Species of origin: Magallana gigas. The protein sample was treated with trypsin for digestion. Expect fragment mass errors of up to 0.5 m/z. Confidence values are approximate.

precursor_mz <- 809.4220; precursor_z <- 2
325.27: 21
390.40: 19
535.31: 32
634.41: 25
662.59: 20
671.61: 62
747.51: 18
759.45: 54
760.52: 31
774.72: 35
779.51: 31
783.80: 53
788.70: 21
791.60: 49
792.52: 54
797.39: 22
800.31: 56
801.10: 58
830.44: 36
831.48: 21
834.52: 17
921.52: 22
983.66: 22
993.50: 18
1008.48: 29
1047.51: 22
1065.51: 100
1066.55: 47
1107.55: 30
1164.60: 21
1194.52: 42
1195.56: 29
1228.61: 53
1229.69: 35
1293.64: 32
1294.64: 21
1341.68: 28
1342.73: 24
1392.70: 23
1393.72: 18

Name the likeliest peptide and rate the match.
YILYGSSSIVTGETK, probability 99%

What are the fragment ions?
* 390.40 = b3
* 535.31 = y5
* 634.41 = y6
* 662.59 = y13-H2O(2+)
* 671.61 = y13(2+)
* 747.51 = y7
* 800.31 = precursor-H2O(2+)
* 834.52 = y8
* 921.52 = y9
* 1008.48 = y10
* 1047.51 = y11-H2O
* 1065.51 = y11
* 1066.55 = y11 iso1
* 1228.61 = y12
* 1229.69 = y12 iso1
* 1341.68 = y13
* 1342.73 = y13 iso1

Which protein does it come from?
Synaptic vesicle membrane protein VAT-1-like protein (CGI_10017469, K1Q9Q6), residues 261 to 275 (not unique: other genes encoding it, 3).